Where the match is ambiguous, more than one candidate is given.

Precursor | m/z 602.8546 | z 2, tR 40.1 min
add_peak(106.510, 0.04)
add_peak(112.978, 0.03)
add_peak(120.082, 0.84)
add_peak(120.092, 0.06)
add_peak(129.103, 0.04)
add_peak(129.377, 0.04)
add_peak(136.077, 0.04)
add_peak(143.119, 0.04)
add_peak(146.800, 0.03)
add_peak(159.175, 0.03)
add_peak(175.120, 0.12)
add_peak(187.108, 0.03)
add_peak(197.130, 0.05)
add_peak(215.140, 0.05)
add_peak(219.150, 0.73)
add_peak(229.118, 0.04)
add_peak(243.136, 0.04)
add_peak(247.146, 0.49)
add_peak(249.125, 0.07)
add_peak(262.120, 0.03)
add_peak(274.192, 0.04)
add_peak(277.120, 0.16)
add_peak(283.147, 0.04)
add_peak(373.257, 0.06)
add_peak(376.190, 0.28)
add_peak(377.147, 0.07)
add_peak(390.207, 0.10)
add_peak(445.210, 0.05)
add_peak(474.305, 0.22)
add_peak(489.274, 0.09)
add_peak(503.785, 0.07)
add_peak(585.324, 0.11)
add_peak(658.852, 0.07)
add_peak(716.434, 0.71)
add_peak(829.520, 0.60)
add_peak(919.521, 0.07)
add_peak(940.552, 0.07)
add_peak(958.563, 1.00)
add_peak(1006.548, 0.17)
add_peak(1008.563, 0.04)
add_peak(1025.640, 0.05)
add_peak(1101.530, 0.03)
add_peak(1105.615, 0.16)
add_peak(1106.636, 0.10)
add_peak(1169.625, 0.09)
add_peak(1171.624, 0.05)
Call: VFELLETVVR
P(correct): 0.99
Calculated mass: 1203.6863 Da
Precursor error: +6.9 ppm
Explained intensity: 77%
Protein: Phage portal protein (C3Y92_18270, A0A4P6HQL3)
Neutral mass: 1203.695 Da
Fragment annotation: {"958.563": "y8", "120.082": "immonium F", "219.150": "a2", "716.434": "y6", "829.520": "y7", "247.146": "b2", "376.190": "b3", "474.305": "y4", "277.120": "internal FE", "175.120": "y1", "390.207": "internal FEL", "489.274": "b4", "940.552": "y8-H2O", "249.125": "internal FE-CO", "373.257": "y3", "215.140": "internal EL-CO", "274.192": "y2", "243.136": "internal EL"}

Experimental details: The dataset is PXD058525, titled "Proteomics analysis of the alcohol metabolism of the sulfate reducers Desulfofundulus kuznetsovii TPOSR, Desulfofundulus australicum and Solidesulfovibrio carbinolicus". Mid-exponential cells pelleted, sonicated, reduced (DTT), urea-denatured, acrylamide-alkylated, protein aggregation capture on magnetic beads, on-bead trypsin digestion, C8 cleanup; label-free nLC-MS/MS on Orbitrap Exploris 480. Sample conditions: material: cells; genotype: wild type; treatment: electron donor: methanol; dose: 20 mM; medium: sulfate basal medium with cobalt and vitamin B12; time: mid-exponential phase. Protease used: trypsin. Acquisition details: instrument Orbitrap Exploris 480, fragmentation HCD.